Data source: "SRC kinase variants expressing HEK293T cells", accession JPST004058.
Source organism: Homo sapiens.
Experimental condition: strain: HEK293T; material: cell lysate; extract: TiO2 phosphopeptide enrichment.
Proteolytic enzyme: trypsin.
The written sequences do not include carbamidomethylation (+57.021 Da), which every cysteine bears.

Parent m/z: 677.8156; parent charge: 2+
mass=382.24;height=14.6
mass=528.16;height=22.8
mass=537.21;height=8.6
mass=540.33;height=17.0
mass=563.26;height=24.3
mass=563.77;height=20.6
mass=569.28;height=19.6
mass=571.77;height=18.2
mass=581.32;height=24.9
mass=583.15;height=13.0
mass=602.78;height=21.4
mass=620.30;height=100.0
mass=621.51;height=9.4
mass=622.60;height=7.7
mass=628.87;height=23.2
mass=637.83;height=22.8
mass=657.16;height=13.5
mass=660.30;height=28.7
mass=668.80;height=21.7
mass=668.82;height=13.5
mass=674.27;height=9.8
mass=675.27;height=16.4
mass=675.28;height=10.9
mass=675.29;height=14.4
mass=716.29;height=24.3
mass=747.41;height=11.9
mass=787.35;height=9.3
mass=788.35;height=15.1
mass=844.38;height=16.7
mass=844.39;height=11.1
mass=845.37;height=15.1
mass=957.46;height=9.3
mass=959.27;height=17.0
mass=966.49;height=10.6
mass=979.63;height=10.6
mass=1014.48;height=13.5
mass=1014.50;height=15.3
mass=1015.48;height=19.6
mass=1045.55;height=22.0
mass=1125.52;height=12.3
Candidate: DPQGLGLHFY[Phospho]K (prob. 99%)
Precursor error: +3.5 ppm; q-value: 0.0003; Species: Homo sapiens; Order not fixed by the main ion series: F9-K11
Peak identities: y3 at 537.21 | y9-NH3++ at 563.26 | y9++ at 571.77 | y10++ at 620.30 | precursor-H2O++ at 668.80 | y4 at 674.27 | y5 at 787.35 | y6 at 844.38 | y7 at 957.46 | y8 at 1014.48 | y9-NH3 at 1125.52